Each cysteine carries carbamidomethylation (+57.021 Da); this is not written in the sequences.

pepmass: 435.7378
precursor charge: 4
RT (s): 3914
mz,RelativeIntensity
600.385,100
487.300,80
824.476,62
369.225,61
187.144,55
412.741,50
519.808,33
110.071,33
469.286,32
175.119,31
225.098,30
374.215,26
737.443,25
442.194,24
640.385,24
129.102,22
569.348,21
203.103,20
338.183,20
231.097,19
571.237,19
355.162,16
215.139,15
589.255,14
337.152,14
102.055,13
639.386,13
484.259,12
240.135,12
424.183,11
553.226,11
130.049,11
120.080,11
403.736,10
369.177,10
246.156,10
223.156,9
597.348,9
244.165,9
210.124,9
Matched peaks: 175.119 is y1 +R | 246.156 is y2 +A | 374.215 is y3 +Q | 487.300 is y4 +L | 600.385 is y5 +L | 737.443 is y6 +H | 369.225 is y6²⁺ | 824.476 is y7 +S | 412.741 is y7²⁺ | 469.286 is y8²⁺ +L | 519.808 is y9²⁺ +T | 403.736 is y7-H2O²⁺ | 240.135 is b2-H2O | 355.162 is b3-H2O | 442.194 is b4-H2O | 571.237 is b5-H2O | 102.055 is a1 | 187.144 is int LT-CO | 215.139 is int LT | 225.098 is int SH | 338.183 is int LSH | 110.071 is immonium H
Peptide matches: {"EKDSELTLSHLLQAR": "firm, 99%"}
PTMs: none | Chemical formula: C74H126N22O26 | Monoisotopic mass: 1738.9214 Da | Mass error: +0.4 ppm | Share of listed intensity explained: 75% | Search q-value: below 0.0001

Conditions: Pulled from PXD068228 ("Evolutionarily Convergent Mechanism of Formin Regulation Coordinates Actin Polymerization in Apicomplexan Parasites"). Species sampled: Toxoplasma gondii ME49. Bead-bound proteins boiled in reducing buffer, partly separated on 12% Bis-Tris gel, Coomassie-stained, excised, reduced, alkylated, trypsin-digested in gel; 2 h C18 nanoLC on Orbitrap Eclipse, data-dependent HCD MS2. Experimental condition: strain: ME49; extract: in-gel tryptic digest. The digestion used trypsin. MS used: Orbitrap Eclipse.